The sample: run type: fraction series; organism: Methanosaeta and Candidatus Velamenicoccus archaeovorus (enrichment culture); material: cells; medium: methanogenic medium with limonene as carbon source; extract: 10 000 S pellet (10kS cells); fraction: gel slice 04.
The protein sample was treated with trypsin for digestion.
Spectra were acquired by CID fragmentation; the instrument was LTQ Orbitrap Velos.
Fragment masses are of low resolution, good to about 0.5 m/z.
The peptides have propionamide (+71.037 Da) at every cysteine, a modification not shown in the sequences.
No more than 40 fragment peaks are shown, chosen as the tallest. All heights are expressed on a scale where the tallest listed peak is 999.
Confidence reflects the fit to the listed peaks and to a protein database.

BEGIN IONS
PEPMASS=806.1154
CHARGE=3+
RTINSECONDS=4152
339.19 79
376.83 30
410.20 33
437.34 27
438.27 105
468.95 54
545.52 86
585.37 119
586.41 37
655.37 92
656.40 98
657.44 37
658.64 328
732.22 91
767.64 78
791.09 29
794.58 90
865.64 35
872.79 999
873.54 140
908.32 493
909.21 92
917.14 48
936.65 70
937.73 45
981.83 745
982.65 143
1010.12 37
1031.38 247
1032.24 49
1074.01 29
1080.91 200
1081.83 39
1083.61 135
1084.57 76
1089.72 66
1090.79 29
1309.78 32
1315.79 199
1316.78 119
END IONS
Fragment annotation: y10 (1089.72) | y10^2+ (545.52) | y12 +PE (1315.79) | y12^2+ (658.64) | y13^2+ +F (732.22) | y14^2+ +A (767.64) | y16^2+ +PI (872.79) | y17^2+ +A (908.32) | y18^2+ +F (981.83) | y19^2+ +V (1031.38) | y20^2+ +V (1080.91) | b3-17 (339.19) | b4-18 (437.34) | b4-17 (438.27) | b5-17 (585.37) | b6-17 (656.40) | b9-18 (936.65) | b10-18 (1083.61) | b12-18 (1309.78) | b6-18 or b12-18^2+ (655.37) | b5-17 M+1 (586.41) | b6-17 M+1 (657.44) | b9-18 M+1 (937.73) | y10 M+1 (1090.79) | y12 M+1 (1316.78)
Rank 1: QQVVFAPIAFPEPVFSSSIKPK
Reliability: 0.90
Calculated mass: 2415.3202 Da | Cleavages seen: 9 of 21 | Order not fixed by the main ion series: P7-I8, P11-E12, P13-K22